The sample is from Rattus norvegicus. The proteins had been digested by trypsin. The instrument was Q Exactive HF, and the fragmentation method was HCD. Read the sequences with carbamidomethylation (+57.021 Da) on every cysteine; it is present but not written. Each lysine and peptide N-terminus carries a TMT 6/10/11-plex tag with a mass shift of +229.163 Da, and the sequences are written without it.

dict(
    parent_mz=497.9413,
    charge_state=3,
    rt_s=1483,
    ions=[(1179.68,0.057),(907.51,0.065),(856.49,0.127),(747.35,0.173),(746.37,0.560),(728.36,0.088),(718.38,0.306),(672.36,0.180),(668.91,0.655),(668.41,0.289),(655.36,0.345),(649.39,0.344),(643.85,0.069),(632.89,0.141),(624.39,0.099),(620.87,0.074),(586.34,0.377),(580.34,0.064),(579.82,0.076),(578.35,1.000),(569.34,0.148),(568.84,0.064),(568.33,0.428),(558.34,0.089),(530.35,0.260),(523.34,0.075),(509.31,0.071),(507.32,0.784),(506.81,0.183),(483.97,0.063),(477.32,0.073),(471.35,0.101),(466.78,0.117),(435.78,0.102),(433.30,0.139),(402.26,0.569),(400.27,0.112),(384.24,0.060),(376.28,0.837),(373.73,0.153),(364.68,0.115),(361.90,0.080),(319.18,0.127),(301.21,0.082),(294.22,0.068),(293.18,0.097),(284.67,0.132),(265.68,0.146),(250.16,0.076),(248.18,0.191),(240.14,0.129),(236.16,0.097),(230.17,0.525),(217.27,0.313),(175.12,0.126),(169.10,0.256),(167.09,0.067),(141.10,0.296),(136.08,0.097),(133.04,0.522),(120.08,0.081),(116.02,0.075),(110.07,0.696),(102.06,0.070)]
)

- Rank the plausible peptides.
    ATPSCPAAMK	firm

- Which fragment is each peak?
  376.28 [y1], 507.32 [y2], 578.35 [y3], 649.39 [y4], 373.73 [y5(2+)], 301.21 [b1], 402.26 [b2], 586.34 [b4], 746.37 [b5], 384.24 [b2-H2O], 568.33 [b4-H2O], 728.36 [b5-H2O], 558.34 [a4], 718.38 [a5], 240.14 [internal PAA], 133.04 [Imm-C(cam)], 230.17 [cleaved tag]

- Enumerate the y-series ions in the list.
  y1, y2, y3, y4 and y5.